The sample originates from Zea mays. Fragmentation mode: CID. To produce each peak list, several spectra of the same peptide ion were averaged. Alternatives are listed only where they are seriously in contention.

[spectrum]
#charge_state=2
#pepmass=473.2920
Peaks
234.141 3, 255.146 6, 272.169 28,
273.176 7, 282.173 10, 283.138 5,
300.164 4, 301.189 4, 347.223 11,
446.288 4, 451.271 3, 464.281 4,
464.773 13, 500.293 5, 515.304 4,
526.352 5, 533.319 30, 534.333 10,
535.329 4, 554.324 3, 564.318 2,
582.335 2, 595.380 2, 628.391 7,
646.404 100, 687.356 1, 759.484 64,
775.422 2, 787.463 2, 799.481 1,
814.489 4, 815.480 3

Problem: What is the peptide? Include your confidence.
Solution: WILSVLSK
Reliability: confident
Not ruled out: none in contention

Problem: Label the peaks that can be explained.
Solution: 234.141 (y2), 272.169 (a2), 273.176 (a2 M+1), 300.164 (b2), 347.223 (y3), 446.288 (y4), 464.281 (p-H2O^2), 464.773 (p-NH3^2), 515.304 (y5-H2O), 533.319 (y5), 628.391 (y6-H2O), 646.404 (y6), 759.484 (y7)

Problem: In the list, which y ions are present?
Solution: y2, y3, y4, y5, y6 and y7.

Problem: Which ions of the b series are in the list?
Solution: b2.